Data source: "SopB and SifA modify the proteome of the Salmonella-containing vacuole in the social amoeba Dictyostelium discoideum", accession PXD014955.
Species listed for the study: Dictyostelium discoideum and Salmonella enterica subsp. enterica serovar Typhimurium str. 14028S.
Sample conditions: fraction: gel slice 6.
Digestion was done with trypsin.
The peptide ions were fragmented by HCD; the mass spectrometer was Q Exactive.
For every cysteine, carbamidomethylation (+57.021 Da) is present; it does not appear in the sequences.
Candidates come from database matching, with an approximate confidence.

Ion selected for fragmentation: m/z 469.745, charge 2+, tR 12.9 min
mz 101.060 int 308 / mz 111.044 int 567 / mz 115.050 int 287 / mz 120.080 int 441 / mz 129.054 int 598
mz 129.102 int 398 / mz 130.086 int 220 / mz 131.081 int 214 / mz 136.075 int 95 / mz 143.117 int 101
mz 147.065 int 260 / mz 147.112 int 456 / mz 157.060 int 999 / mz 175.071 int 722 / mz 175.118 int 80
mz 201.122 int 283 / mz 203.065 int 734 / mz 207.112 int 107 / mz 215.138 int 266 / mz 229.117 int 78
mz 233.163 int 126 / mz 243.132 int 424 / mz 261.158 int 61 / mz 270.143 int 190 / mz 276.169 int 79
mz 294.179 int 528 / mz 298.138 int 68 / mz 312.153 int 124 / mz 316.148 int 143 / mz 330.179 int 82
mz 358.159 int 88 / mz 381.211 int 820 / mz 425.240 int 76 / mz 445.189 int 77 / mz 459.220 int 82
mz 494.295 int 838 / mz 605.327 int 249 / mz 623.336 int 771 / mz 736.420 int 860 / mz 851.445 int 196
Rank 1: SDLEISFK
Estimated probability: 99%
PTMs: none
Elemental formula: C42H67N9O15
Theoretical neutral mass: 937.4757 Da
Explained intensity: 67%
From protein: Succinate--CoA ligase [ADP-forming] subunit beta, mitochondrial (scsC, Q55AI5)
Protein positions: 435-442
Taxon: Dictyostelium discoideum
Observed mass: 937.475 Da
Order taken from the database: none
Assignments: 736.420 y6, 494.295 y4, 381.211 y3, 623.336 y5, 203.065 b2, 175.071 a2, 294.179 y2, 147.112 y1, 120.080 immonium F, 243.132 int. LE, 129.102 y1-H2O, 201.122 int. IS, 215.138 int. LE-CO, 605.327 y5-H2O, 130.086 y1-NH3, 851.445 y7, 316.148 b3, 358.159 int. DLE, 276.169 y2-H2O, 229.117 int. DL, 445.189 b4, 298.138 b3-H2O